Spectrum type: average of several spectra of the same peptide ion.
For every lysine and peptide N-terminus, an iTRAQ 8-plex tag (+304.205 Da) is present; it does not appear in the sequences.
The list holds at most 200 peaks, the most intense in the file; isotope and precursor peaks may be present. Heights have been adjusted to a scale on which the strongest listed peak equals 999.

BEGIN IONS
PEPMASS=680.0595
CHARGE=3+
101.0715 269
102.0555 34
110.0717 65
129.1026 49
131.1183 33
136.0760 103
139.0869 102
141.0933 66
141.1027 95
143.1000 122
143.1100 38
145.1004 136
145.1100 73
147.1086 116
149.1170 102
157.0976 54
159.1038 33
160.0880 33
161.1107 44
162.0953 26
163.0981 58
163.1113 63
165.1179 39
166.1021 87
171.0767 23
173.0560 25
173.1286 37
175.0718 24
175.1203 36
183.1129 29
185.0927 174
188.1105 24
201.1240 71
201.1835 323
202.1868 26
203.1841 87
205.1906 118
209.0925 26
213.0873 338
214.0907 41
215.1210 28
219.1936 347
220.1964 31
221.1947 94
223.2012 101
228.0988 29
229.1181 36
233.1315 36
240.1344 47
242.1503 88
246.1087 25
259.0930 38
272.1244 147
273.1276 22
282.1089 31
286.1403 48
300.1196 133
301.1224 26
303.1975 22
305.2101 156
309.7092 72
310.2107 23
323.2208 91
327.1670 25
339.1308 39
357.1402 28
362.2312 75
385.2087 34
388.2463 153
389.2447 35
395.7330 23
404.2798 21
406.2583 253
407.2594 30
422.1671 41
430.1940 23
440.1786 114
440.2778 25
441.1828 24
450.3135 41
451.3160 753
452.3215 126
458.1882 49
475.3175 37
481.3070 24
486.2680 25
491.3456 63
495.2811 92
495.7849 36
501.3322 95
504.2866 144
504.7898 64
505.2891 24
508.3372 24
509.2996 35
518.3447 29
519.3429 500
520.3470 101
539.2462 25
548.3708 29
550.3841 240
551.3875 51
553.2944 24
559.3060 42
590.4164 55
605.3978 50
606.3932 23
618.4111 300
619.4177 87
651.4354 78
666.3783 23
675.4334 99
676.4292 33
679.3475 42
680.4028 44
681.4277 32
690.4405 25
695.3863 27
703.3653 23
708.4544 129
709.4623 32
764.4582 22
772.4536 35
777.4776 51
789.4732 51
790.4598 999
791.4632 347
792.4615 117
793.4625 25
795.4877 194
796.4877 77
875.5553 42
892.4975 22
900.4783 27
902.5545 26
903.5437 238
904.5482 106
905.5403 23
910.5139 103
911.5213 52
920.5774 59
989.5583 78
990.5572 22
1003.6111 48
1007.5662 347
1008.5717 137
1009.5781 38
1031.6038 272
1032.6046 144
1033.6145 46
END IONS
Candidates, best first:
- TLVGDLQPDSGTVK [near certain, 99%]
Modified residues: only the fixed ones; Calculated mass: 2037.1567 Da; Source protein: Probable ATP-binding protein YbiT (ybiT, P0A9U3); Protein positions: 364-377; Protein's organism: Escherichia coli; Order not shown by the fragments: none
Fragment assignments: Q immonium (101.07), int. VG-CO (129.10), int. VG (157.10), int. GD (173.06), int. TV-CO (173.13), int. TV-H2O (183.11), int. PD-CO (185.09), int. TV (201.12), int. PD (213.09), int. PD M+1 (214.09), int. SGT-H2O (228.10), int. DL (229.12), int. LQ (242.15), int. SGT (246.11), int. VGD (272.12), int. VGD M+1 (273.13), int. PDS-H2O (282.11), int. GDL (286.14), int. PDS (300.12), int. PDS M+1 (301.12), intact tag (305.21), int. PDSG (357.14), int. LVGD (385.21), y5-H2O^2 (389.24), b1 (406.26), b1 M+1 (407.26), y1 (451.32), y1 M+1 (452.32), int. PDSGT (458.19), a2 (491.35), y7-H2O^2 (495.28), y7-H2O^2 M+1 (495.78), b2-H2O (501.33), y7^2 (504.29), y7^2 M+1 (504.79), y7^2 M+2 (505.29), b2 (519.34), b2 M+1 (520.35), y2 (550.38), y2 M+1 (551.39), y8-H2O^2 (559.31), a3 (590.42), b3 (618.41), b3 M+1 (619.42), y3 (651.44), b4 (675.43), b4 M+1 (676.43), y4-H2O (690.44), y4 (708.45), y4 M+1 (709.46), b5-H2O (772.45), y5-H2O (777.48), b5 (790.46), b5 M+1 (791.46), b5 M+2 (792.46), b5 M+3 (793.46), y5 (795.49), y5 M+1 (796.49), a6 (875.56), y6-H2O (892.50), b6 (903.54), b6 M+1 (904.55), b6 M+2 (905.54), y6 (910.51), y6 M+1 (911.52), y7-H2O (989.56), y7-H2O M+1 (990.56), a7 (1003.61), y7 (1007.57), y7 M+1 (1008.57), y7 M+2 (1009.58), b7 (1031.60), b7 M+1 (1032.60), b7 M+2 (1033.61)

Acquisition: In terms of species, the sample is from Escherichia coli. MS/MS fragmentation: HCD.